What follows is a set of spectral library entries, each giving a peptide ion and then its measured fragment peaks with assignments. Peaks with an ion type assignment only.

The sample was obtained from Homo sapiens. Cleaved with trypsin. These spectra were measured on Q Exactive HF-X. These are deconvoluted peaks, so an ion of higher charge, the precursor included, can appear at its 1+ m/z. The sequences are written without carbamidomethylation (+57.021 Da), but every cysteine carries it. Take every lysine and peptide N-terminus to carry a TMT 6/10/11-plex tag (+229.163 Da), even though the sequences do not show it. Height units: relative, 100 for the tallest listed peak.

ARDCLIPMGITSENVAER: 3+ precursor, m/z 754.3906
175.12 42 y1
230.17 84 cleaved tag
286.12 17 PMG internal
572.34 17 b3
588.31 17 y5
700.33 8 y6-NH3
704.37 8 a4
715.34 10 b4-NH3
732.37 33 b4
804.38 17 y7
817.45 100 a5
828.42 9 b5-NH3
845.45 66 b5
905.43 43 y8
930.54 98 a6
958.53 65 b6
1055.59 19 b7
1075.54 36 y10
1186.63 14 b8
1206.58 17 y11
1243.65 32 b9
1285.62 7 y12-H2O
1303.63 62 y12
1544.81 6 b12
Reliability: firm, 99%

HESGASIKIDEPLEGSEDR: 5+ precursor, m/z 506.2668
102.05 14 E immonium
110.07 19 H immonium
158.09 5 y1-NH3
175.12 19 y1
230.17 46 cleaved tag
290.15 12 y2
563.24 26 y5
586.38 6 KID internal
674.27 9 y6-H2O
683.37 6 a5
692.29 23 y6
711.36 8 b5
798.39 13 b6
883.48 8 a7
911.48 6 b7
1268.74 80 b8
1381.82 20 b9
1478.84 5 b10-H2O
1496.85 100 b10
1597.90 9 a11
1625.89 56 b11
1722.95 7 b12
Reliability: firm, 99%

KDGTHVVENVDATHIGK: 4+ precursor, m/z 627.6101
110.07 69 H immonium
230.17 98 cleaved tag
376.28 61 y1
433.30 100 y2
546.38 58 y3
683.44 34 y4
702.46 22 b2
969.59 21 a5
997.58 70 b5
1068.66 10 a6
1096.65 45 b6
1195.72 37 b7
1324.76 33 b8
1438.81 65 b9
1537.87 11 b10
1652.90 70 b11
1723.94 23 b12
1806.98 22 b13-H2O
2507.42 18 prec
Reliability: firm, 99%